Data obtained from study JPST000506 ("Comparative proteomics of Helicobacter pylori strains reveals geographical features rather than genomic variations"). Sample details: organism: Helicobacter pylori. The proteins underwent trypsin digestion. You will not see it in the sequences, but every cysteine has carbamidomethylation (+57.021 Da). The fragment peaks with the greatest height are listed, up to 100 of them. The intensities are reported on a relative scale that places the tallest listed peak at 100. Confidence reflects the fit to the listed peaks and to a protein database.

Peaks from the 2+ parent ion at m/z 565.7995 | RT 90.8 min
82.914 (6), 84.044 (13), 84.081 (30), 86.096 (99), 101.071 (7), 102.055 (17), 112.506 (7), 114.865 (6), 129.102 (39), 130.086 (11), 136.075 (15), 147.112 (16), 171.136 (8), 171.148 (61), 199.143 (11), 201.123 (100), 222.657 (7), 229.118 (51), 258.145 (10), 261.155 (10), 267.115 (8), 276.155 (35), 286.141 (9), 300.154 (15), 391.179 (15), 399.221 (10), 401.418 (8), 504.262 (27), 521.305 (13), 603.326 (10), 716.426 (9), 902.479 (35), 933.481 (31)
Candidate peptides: {"VEGEIVLN(deam)EK": "99%"}
Elemental formula: C49H83N11O19
Monoisotopic mass: 1129.5867 Da
Precursor mass error: -2.0 ppm
Share of listed intensity explained: 74%
Backbone bonds with an ion: 8 of 9
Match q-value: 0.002
Protein: Bifunctional DNA-directed RNA polymerase subunit beta-beta' (rpoBC, O25806)
Species: Helicobacter pylori
Precursor neutral mass: 1129.584 Da
Residues whose order the peaks leave open: V1-E2
Peak annotations:
201.123: a2
86.096: imm L/I
229.118: b2
129.102: y1-H2O
276.155: y2
902.479: y8
84.081: imm K-NH3
504.262: y4
102.055: imm E
147.112: y1
300.154: internal GEI
391.179: y3
84.044: imm E-H2O
130.086: y1-NH3
258.145: a3
399.221: internal GEIV
603.326: y5
286.141: b3
716.426: y6